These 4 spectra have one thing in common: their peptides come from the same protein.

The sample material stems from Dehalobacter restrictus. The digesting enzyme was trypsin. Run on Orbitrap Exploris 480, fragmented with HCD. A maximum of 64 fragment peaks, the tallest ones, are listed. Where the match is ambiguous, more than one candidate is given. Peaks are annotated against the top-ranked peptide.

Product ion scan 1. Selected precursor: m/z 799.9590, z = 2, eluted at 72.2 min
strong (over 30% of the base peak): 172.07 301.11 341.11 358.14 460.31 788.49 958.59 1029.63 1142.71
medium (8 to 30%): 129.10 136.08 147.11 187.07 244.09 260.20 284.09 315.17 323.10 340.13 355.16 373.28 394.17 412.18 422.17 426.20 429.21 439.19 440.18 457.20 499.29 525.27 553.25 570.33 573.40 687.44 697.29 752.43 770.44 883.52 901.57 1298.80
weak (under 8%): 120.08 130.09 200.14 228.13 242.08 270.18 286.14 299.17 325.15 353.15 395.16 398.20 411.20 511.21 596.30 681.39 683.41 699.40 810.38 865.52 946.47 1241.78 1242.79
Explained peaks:
958.59	y_9
1142.71	y_11
1029.63	y_10
301.11	b_3
172.07	b_2
341.11	b_4-NH3
460.31	y_4
358.14	b_4
788.49	y_7
440.18	b_5-NH3
1298.80	y_13
429.21	a_5
129.10	y_1-H2O
147.11	y_1
687.44	y_6
284.09	b_3-NH3
901.57	y_8
457.20	b_5
244.09	int GEG
340.13	b_4-H2O
187.07	int GE
260.20	y_2
315.17	int NIS
373.28	y_3
573.40	y_5
439.19	b_5-H2O
130.09	y_1-NH3
270.18	int GVL
200.14	int NI-CO
228.13	int NI
286.14	int EGV
1242.79	y_12 13C
1241.78	y_12
Peptide: NGEGVLAGLTNISLIK (prob. 99%)

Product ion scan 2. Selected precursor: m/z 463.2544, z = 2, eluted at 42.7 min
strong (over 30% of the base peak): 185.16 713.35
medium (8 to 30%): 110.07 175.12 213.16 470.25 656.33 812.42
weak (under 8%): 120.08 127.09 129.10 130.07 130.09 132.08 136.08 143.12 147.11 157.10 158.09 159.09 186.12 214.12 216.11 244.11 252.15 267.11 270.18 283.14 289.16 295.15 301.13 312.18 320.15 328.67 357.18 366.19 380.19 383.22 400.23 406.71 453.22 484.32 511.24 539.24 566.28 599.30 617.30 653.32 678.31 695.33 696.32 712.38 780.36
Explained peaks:
713.35	y_6
185.16	a_2
470.25	y_4
812.42	y_7
175.12	y_1
213.16	b_2
656.33	y_5
110.07	imm H
696.32	y_6-NH3
159.09	imm W
357.18	y_6(2+)
129.10	int VG-CO
406.71	y_7(2+)
383.22	y_3
295.15	y_2-NH3
216.11	int GW-CO
244.11	int GW
270.18	b_3
312.18	y_2
695.33	y_6-H2O
328.67	y_5(2+)
320.15	y_5-NH3(2+)
453.22	y_4-NH3
158.09	y_1-NH3
157.10	int VG
366.19	y_3-NH3
Peptide: IVGWSAHR (prob. 99%)

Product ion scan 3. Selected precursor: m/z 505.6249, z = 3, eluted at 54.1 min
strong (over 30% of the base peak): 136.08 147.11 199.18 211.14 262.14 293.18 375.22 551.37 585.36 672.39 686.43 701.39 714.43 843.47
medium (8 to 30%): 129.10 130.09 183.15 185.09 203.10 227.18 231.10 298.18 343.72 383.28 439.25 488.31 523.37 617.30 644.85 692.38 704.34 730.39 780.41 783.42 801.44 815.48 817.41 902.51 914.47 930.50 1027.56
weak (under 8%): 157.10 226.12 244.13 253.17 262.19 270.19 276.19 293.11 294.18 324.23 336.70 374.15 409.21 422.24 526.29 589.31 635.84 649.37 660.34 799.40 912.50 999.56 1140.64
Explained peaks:
136.08	imm Y
551.37	b_5
714.43	b_6
585.36	y_5
262.14	y_2
843.47	b_7
375.22	y_3
293.18	y_5(2+)
672.39	y_6
147.11	y_1
211.14	int PL
701.39	y_12(2+)
199.18	a_2
686.43	a_6
129.10	y_1-H2O
488.31	y_4
439.25	int PLID
383.28	b_3
523.37	a_5
644.85	y_11(2+)
815.48	a_7
183.15	int PL-CO
130.09	y_1-NH3
298.18	int SPL
801.44	y_7
1027.56	b_9
930.50	b_8
902.51	a_8
692.38	y_12-H2O(2+)
185.09	int SP
227.18	b_2
783.42	y_7-H2O
999.56	a_9
635.84	y_11-H2O(2+)
422.24	b_7(2+)
324.23	int PLI
1140.64	b_10
912.50	b_8-H2O
157.10	int SP-CO
336.70	y_6(2+)
244.13	y_2-H2O
293.11	int YE
276.19	b_5(2+)
270.19	int IR
Peptide: IIRPAYESPLIDK (prob. 99%)

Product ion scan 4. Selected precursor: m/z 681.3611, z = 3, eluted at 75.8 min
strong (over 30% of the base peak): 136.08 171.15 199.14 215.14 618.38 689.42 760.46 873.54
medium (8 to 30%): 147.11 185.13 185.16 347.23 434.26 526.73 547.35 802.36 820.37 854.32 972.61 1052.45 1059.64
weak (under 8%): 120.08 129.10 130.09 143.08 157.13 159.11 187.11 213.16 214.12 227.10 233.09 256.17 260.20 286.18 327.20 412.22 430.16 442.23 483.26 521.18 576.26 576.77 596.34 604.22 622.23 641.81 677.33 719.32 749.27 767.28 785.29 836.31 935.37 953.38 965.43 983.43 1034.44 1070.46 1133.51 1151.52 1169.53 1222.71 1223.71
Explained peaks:
760.46	y_8
171.15	a_2
689.42	y_7
873.54	y_9
136.08	imm Y
199.14	b_2
618.38	y_6
434.26	y_4
1052.45	b_11-H2O
547.35	y_5
1059.64	y_11
347.23	y_3
820.37	b_9
185.16	int VI-CO
972.61	y_10
147.11	y_1
185.13	int IA
802.36	b_9-H2O
1070.46	b_11
213.16	int VI
719.32	b_8
1169.53	b_12
1151.52	b_12-H2O
157.13	int IA-CO
159.11	int VS-CO
260.20	y_2
129.10	y_1-H2O
327.20	int IAAA
256.17	int IAA
286.18	b_3
1223.71	y_12 13C
442.23	b_5-H2O
187.11	int VS
1222.71	y_12
214.12	int AAA
983.43	b_10
130.09	y_1-NH3
143.08	int AA
Peptide: VVSSSGSDTYSVIAAALSSLK (prob. 99%)

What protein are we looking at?
Citrate synthase (GQ588_13900, A0A857DNS5).

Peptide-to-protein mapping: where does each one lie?
NGEGVLAGLTNISLIK (44-59), VVSSSGSDTYSVIAAALSSLK (257-277), IVGWSAHR (417-424), IIRPAYESPLIDK (434-446).

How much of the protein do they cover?
The covered part amounts to 58 of 454 residues (13%).